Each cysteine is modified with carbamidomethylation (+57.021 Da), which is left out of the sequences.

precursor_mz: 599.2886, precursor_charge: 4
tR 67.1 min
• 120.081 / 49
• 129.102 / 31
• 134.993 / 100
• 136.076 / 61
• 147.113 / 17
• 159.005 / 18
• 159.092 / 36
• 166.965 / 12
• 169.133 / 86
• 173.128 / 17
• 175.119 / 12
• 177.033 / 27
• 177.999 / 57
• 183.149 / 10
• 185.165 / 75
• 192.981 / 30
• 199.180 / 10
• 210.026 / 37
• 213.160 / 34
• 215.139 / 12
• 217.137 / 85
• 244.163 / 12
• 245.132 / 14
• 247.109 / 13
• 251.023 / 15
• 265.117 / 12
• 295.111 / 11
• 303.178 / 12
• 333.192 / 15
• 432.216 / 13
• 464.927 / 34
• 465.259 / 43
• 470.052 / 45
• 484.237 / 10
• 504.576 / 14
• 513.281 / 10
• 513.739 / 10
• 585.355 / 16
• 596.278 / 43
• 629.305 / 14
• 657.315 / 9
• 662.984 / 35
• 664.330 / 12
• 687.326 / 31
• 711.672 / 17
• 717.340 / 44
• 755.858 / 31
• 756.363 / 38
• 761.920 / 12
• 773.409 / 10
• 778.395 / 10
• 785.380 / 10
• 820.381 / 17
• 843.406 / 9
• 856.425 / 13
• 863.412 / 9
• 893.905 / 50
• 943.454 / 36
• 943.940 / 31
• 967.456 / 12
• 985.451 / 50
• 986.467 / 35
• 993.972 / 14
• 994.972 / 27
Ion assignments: 120.08 [F immonium], 136.08 [Y immonium], 175.12 [y1], 217.14 [a2], 245.13 [b2], 265.12 [y4-H2O 2+], 303.18 [y2], 432.22 [y3], 596.28 [y14 3+], 629.31 [y15 3+], 662.98 [y16 3+], 687.33 [y11 2+], 717.34 [y17 3+], 755.86 [y12 2+], 756.36 [y12 2+ isotope], 820.38 [y13 2+], 893.91 [y14 2+], 943.45 [y15 2+], 985.45 [y16-NH3 2+], 993.97 [y16 2+]
Match: IMYTVFEHTFHVREGDEQR 99%
PTMs: none
Calculated monoisotopic mass: 2393.1223 Da
Matched intensity: 38%
Organism: Homo sapiens
Residues whose order the peaks leave open: I1-M2, T9-D16

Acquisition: organism=Homo sapiens. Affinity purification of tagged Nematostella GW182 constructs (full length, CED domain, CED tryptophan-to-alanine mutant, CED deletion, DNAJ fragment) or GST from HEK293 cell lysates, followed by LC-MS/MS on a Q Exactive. Sample conditions: strain: HEK293; material: cells; method: affinity purification LC-MS/MS, Q Exactive. The proteins had been digested by trypsin. MS2 fragmentation method: HCD.